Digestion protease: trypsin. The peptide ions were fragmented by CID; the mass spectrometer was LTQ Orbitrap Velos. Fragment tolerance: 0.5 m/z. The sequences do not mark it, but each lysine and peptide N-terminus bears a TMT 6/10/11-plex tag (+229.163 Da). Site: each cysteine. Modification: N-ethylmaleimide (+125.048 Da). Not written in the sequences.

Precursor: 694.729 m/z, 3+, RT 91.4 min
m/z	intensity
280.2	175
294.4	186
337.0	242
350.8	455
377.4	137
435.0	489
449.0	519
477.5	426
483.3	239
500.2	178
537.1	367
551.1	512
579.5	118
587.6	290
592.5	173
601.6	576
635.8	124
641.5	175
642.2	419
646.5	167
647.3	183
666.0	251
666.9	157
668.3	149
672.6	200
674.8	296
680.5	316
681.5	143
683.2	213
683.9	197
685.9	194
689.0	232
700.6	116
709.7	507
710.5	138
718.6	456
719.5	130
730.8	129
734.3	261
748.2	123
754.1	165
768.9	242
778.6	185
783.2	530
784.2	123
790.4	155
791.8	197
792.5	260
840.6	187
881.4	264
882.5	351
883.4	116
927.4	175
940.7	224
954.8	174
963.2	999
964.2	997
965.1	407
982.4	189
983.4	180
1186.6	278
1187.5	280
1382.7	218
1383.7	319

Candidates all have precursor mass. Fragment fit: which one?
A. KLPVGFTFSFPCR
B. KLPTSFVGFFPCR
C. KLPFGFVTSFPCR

Final answer: A, KLPVGFTFSFPCR. Counting the matched b and y ions gives 21 for A, 13 for B and 14 for C.

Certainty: 99%
Peak annotations:
- y3, 500.2
- y4, 647.3
- y5, 734.3
- y6, 881.4
- y7, 982.4
- y9, 1186.6
- y11, 1382.7
- b1, 587.6
- b1^2+, 294.4
- b2, 700.6
- b2^2+, 350.8
- b4^2+, 449.0
- b5^2+, 477.5
- b6^2+, 551.1
- b7^2+, 601.6
- b8^2+, 674.8
- b9^2+, 718.6
- b11^2+, 840.6
- b12^2+, 954.8
- b7-H2O^2+, 592.5
- b8-H2O^2+, 666.0
- b9-H2O^2+, 709.7
- b10-H2O^2+, 783.2
- a2, 672.6
- precursor-H2O^3+, 689.0